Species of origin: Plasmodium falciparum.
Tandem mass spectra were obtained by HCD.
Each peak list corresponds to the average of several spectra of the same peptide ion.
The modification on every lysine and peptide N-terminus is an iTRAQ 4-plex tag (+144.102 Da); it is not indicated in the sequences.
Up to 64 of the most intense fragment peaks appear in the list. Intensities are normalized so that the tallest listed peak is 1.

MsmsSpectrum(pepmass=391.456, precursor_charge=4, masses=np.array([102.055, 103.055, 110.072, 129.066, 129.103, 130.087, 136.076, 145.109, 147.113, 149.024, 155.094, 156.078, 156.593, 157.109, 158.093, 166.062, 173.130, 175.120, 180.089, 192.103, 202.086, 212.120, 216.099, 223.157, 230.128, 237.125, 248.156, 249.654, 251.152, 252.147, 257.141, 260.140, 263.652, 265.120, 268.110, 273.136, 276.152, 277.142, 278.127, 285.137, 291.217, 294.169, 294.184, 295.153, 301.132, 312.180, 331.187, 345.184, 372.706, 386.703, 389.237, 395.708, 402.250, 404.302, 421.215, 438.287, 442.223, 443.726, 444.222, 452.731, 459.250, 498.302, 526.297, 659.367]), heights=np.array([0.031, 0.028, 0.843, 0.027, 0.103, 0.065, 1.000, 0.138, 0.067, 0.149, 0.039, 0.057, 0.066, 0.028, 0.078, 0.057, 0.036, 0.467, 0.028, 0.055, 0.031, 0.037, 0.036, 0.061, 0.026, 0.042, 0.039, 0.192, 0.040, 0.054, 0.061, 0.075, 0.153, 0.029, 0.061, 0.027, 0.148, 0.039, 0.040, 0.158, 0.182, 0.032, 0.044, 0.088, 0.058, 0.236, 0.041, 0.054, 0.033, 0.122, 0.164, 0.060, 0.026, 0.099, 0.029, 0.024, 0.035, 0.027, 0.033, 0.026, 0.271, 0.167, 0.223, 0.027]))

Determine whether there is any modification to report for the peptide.
None to report.

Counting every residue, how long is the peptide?
Its length is 11 residues.

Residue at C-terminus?
Residue: arginine (R).

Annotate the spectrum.
175.120 = y1+ +R, 312.180 = y2+ +H, 156.593 = y2++, 459.250 = y3+ +F, 230.128 = y3++, 659.367 = y5+ +SI, 260.140 = y8++++ +YTN, 276.152 = b1+ +M, 389.237 = b2+ +L, 526.297 = b3+ +H, 263.652 = b3++, 345.184 = b4++ +Y, 395.708 = b5++ +T, 452.731 = b6++ +N, 157.109 = y1-H2O+, 158.093 = y1-NH3+, 294.169 = y2-H2O+, 295.153 = y2-NH3+, 442.223 = y3-NH3+, 386.703 = b5-H2O++, 443.726 = b6-H2O++, 444.222 = b6-NH3++, 248.156 = a1+, 498.302 = a3+, 202.086 = internal-NS, 216.099 = internal-TN, 223.157 = internal-LH-CO, 237.125 = internal-YT-CO, 251.152 = internal-LH, 257.141 = internal-FH-CO, 265.120 = internal-YT, 273.136 = internal-HY-CO, 285.137 = internal-FH, 301.132 = internal-HY, 110.072 = Imm-H, 136.076 = Imm-Y, 145.109 = cleaved tag

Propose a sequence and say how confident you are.
MLHYTNSIFHR
Confidence: near certain